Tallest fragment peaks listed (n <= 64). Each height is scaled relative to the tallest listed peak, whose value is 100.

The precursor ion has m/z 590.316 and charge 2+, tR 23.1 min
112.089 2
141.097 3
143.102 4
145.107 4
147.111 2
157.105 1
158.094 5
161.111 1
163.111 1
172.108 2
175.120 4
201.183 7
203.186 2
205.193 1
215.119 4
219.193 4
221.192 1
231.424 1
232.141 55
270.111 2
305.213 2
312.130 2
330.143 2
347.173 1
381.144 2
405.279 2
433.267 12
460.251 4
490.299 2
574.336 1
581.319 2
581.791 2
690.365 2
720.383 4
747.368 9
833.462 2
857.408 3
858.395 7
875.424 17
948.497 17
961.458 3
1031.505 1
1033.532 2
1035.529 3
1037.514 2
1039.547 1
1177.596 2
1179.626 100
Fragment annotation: 112.089 (imm(R-NH3)); 158.094 (y1-NH3); 175.120 (y1); 232.141 (y2); 305.213 (tag ion); 330.143 (y3-NH3); 347.173 (y3); 405.279 (a1); 433.267 (b1); 460.251 (y4); 490.299 (b2); 581.319 (parent-H2O^2); 720.383 (b4); 747.368 (y7); 833.462 (b5); 948.497 (b6); 1179.626 (parent)
Sequence: [+304.2054]-QGTEIDGR (99%)
Monoisotopic mass: 1178.6198 Da
Cleavages seen: 6 of 7
Protein's organism: Homo sapiens
Precursor neutral mass: 1178.617 Da
Order not fixed by the main ion series: T3-E4

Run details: Sample species: Homo sapiens. Recorded for this sample: strain: Calu-3; material: cells. Enzyme used for proteolysis: trypsin. Instrument used: TripleTOF 5600.